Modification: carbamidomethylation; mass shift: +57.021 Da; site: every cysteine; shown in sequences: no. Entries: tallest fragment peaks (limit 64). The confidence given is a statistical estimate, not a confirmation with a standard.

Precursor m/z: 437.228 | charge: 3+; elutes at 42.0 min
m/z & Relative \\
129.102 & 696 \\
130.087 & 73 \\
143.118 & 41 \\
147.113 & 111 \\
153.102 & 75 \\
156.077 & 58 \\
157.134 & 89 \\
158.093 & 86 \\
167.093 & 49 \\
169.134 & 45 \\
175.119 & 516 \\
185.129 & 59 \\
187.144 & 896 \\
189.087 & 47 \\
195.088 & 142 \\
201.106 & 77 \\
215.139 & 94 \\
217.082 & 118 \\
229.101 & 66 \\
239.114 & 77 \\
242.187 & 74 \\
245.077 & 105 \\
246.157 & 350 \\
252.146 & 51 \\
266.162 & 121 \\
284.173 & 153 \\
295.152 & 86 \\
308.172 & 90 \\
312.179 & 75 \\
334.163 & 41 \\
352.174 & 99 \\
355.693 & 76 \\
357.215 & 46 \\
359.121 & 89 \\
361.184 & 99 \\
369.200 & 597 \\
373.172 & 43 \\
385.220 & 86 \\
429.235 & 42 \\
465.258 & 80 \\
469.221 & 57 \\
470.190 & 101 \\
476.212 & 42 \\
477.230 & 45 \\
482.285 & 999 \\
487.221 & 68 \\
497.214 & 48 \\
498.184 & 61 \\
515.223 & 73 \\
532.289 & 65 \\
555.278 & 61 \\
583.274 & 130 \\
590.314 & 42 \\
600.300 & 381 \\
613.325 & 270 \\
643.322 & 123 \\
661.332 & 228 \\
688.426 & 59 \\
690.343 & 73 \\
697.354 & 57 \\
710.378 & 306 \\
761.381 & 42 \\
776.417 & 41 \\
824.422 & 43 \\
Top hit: LKDENPMLGHR
Certainty: 0.98
Lower-ranked matches: none
Mods: none; Elemental formula: C55H92N18O17S; Matched intensity: 51%; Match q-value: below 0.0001; Protein: Pyruvate, phosphate dikinase (ppdK, D5RDT8); Protein positions: 632-642; Organism: Fusobacterium nucleatum; Observed mass: 1308.662 Da
Peak annotations: 175.119 y1, 312.179 y2, 369.200 y3, 482.285 y4, 613.325 y5, 710.378 y6, 355.693 y6^2, 824.422 y7, 242.187 b2, 357.215 b3, 600.300 b5, 697.354 b6, 158.093 y1-NH3, 295.152 y2-NH3, 352.174 y3-NH3, 465.258 y4-NH3, 583.274 b5-NH3, 167.093 int(GH-CO), 195.088 int(GH), 201.106 int(PM-CO), 217.082 int(DE-CO), 229.101 int(PM), 245.077 int(DE), 308.172 int(LGH), 359.121 int(DEN), 373.172 int(KDE)

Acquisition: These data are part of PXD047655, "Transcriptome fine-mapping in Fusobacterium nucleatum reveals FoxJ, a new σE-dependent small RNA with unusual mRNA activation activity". This sample is of Fusobacterium nucleatum subsp. nucleatum ATCC 23726 origin. Sample conditions: strain: ATCC 23726; material: cells; genome: NZ_CP028109.1. Proteins were cut into peptides with trypsin. Fragmentation was carried out by HCD, with Orbitrap Fusion as the instrument.